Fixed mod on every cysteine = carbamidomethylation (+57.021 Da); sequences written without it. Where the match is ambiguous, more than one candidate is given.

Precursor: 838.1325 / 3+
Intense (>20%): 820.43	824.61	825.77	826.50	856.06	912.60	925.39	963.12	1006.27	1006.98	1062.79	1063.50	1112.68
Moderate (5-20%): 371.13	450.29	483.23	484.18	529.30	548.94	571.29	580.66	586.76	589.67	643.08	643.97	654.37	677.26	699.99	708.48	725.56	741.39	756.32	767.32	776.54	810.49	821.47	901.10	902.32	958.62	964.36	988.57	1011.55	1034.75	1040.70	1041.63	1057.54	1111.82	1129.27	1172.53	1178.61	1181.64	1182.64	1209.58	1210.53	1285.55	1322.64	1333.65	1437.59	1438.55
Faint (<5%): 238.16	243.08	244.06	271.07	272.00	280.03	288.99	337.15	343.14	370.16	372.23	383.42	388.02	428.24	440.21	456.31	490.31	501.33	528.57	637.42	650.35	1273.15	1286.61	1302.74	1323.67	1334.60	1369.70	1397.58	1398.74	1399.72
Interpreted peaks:
238.16 y2
337.15 y3
450.29 y4
650.35 y6
810.49 y7
925.39 y8
1057.54 y9
529.30 y9++
1172.53 y10
586.76 y10++
1285.55 y11
1398.74 y12
699.99 y12++
756.32 y13++
820.43 y14++
856.06 y15++
912.60 y16++
963.12 y17++
1006.27 y18++
1062.79 y19++
1112.68 y20++
288.99 b2
388.02 b3
501.33 b4
272.00 b2-NH3
370.16 b3-H2O
371.13 b3-NH3
483.23 b4-H2O
484.18 b4-NH3
1209.58 b11-H2O
1322.64 b12-H2O
1129.27 b20-H2O++
372.23 b3-NH3 13C
1286.61 y11 13C
1399.72 y12 13C
ID: QCVLSTLAQLLLDK(+4)DCTVLVGR(+6), probability 0.99
Calculated mass: 2511.3798 Da; Mass error: -1.6 ppm; Intensity explained: 51%; Bond coverage: 18 of 21; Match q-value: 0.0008; Taxon: Homo sapiens; Observed mass: 2511.376 Da; Order not fixed by the main ion series: Q1-C2, T17-V18, G21-R22

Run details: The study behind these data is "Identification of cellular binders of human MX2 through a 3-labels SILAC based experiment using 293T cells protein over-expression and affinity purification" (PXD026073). Taxon: Homo sapiens. Protease for the digest: trypsin. Acquired on LTQ Orbitrap Velos. Expect fragment mass errors of up to 0.5 m/z.